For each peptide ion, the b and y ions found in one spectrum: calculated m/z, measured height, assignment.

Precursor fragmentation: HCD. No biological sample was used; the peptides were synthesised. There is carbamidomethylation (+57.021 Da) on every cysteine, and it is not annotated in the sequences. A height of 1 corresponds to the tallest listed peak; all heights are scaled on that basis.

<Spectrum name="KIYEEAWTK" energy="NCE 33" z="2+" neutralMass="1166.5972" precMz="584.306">
<MZ>147.113 242.186 248.160 405.250 434.240 505.277 534.292 634.320 663.335 734.372 763.362 920.451 926.425 1021.499 1039.510</MZ>
<int>0.145 0.079 0.237 0.039 0.197 0.158 0.013 0.145 0.026 0.079 0.184 0.066 1.000 0.053 0.355</int>
<label>"y1" "b2" "y2" "b3" "y3" "y4" "b4" "y5" "b5" "b6" "y6" "b7" "y7" "b8" "y8"</label>
</Spectrum>

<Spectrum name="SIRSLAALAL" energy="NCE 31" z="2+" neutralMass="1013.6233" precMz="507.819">
<MZ>132.102 201.123 203.139 314.692 316.223 350.211 406.753 442.272 557.341 628.378 699.415 812.499 814.515 883.536</MZ>
<int>0.410 0.050 0.570 0.010 0.020 0.140 0.140 0.020 0.030 0.140 1.000 0.930 0.020 0.350</int>
<label>"y1" "b2" "y2" "b6²⁺" "y3" "b7²⁺" "b8²⁺" "b9²⁺" "b5" "b6" "b7" "b8" "y8" "b9"</label>
</Spectrum>

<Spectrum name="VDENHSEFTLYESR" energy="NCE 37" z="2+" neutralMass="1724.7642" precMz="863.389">
<MZ>175.119 215.103 262.151 344.145 391.194 458.188 554.257 595.247 634.799 667.341 682.279 691.820 768.389 811.322 813.855 915.457 958.390 1044.500 1059.438 1131.532 1268.591 1382.634 1511.676</MZ>
<int>0.200 0.170 0.560 0.080 0.110 0.040 0.200 0.100 0.130 0.180 0.070 0.020 0.290 0.040 0.020 0.410 0.040 0.410 0.020 1.000 0.180 0.030 0.020</int>
<label>"y1" "b2" "y2" "b3" "y3" "b4" "y4" "b5" "y10²⁺" "y5" "b6" "y11²⁺" "y6" "b7" "y13²⁺" "y7" "b8" "y8" "b9" "y9" "y10" "y11" "y12"</label>
</Spectrum>

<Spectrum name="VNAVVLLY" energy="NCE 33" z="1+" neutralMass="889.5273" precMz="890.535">
<MZ>214.119 285.156 295.165 384.224 483.293 507.318 596.377 709.461</MZ>
<int>0.170 1.000 0.080 0.920 0.240 0.010 0.160 0.030</int>
<label>"b2" "b3" "y2" "b4" "b5" "y4" "b6" "b7"</label>
</Spectrum>

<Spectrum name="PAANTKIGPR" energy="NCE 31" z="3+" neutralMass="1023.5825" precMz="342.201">
<MZ>169.097 175.119 221.642 240.134 272.172 285.690 329.193 336.214 354.177 393.235 428.754 442.277 455.225 464.272 570.372 583.320 671.420 785.463</MZ>
<int>0.170 0.210 0.010 0.140 0.090 0.030 0.780 0.050 0.140 0.100 0.130 1.000 0.030 0.170 0.170 0.030 0.130 0.110</int>
<label>"b2" "y1" "y4²⁺" "b3" "y2" "y5²⁺" "y3" "y6²⁺" "b4" "y7²⁺" "y8²⁺" "y4" "b5" "y9²⁺" "y5" "b6" "y6" "y7"</label>
</Spectrum>

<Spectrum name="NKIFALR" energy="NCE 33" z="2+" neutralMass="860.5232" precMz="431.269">
<MZ>175.119 243.145 288.203 356.229 359.240 374.247 506.309 619.393 747.488</MZ>
<int>0.300 0.170 0.040 0.110 0.120 0.050 1.000 1.000 0.030</int>
<label>"y1" "b2" "y2" "b3" "y3" "y6²⁺" "y4" "y5" "y6"</label>
</Spectrum>

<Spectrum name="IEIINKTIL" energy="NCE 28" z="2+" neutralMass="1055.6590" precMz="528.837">
<MZ>132.102 243.134 245.186 356.218 406.747 407.773 463.289 474.329 583.345 588.372 701.456 711.440 812.488 814.540 925.572 943.582</MZ>
<int>0.210 1.000 0.060 0.240 0.050 0.040 0.010 0.080 0.030 0.290 0.340 0.060 0.330 0.540 0.130 0.150</int>
<label>"y1" "b2" "y2" "b3" "b7²⁺" "y7²⁺" "b8²⁺" "y4" "b5" "y5" "y6" "b6" "b7" "y7" "b8" "y8"</label>
</Spectrum>

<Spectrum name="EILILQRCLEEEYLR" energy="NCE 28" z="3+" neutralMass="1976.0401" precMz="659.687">
<MZ>175.119 243.134 288.203 356.218 469.302 580.309 634.309 698.338 709.352 754.880 811.422 838.394 867.964 951.478 1111.509</MZ>
<int>0.030 0.170 0.010 0.100 0.030 0.040 0.100 0.310 0.090 1.000 0.460 0.080 0.580 0.020 0.010</int>
<label>"y1" "b2" "y2" "b3" "b4" "y4" "y9²⁺" "y10²⁺" "y5" "y11²⁺" "y12²⁺" "y6" "y13²⁺" "y7" "y8"</label>
</Spectrum>

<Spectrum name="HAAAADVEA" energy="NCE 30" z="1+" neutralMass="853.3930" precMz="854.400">
<MZ>209.103 280.140 351.178 422.215 537.242 636.310 765.353</MZ>
<int>1.000 0.440 0.690 0.460 0.900 0.640 0.530</int>
<label>"b2" "b3" "b4" "b5" "b6" "b7" "b8"</label>
</Spectrum>

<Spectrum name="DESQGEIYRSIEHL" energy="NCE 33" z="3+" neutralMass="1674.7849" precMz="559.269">
<MZ>132.102 245.077 269.161 332.109 377.714 398.203 459.246 511.287 515.788 580.309 598.320 608.820 672.849 716.365 754.421 917.484 1030.568 1159.611 1216.632</MZ>
<int>0.160 0.980 0.570 0.080 0.030 0.110 0.150 0.020 0.190 0.090 0.060 0.980 0.210 1.000 0.040 0.090 0.040 0.010 0.090</int>
<label>"y1" "b2" "y2" "b3" "y6²⁺" "y3" "y7²⁺" "y4" "y8²⁺" "y9²⁺" "y5" "y10²⁺" "y11²⁺" "y12²⁺" "y6" "y7" "y8" "y9" "y10"</label>
</Spectrum>

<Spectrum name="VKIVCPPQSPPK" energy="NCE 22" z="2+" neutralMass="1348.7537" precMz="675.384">
<MZ>228.171 341.218 341.255 428.250 440.323 455.726 561.802 600.354 625.850 750.414 910.445 1009.514 1122.598</MZ>
<int>0.600 0.170 0.270 0.070 0.210 0.040 0.100 0.510 0.210 1.000 0.520 0.720 0.780</int>
<label>"b2" "y3" "b3" "y4" "b4" "y8²⁺" "y10²⁺" "b5" "y11²⁺" "y7" "y8" "y9" "y10"</label>
</Spectrum>

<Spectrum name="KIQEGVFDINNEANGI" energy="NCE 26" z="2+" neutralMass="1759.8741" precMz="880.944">
<MZ>132.102 189.123 242.186 303.166 370.245 374.203 499.287 503.246 515.782 556.309 572.803 617.289 629.825 655.377 694.346 729.865 731.332 786.886 802.446 815.397 844.416 917.473 959.443 1030.557 1144.600 1258.643 1387.685 1458.722</MZ>
<int>0.040 0.200 0.120 0.620 0.270 0.140 0.260 0.110 0.030 0.090 0.060 0.120 0.320 1.000 0.750 0.110 0.210 0.100 0.640 0.750 0.060 0.640 0.050 0.900 0.340 0.180 0.210 0.190</int>
<label>"y1" "y2" "b2" "y3" "b3" "y4" "b4" "y5" "b9²⁺" "b5" "b10²⁺" "y6" "b11²⁺" "b6" "b12²⁺" "b13²⁺" "y7" "b14²⁺" "b7" "b15²⁺" "y8" "b8" "y9" "b9" "b10" "b11" "b12" "b13"</label>
</Spectrum>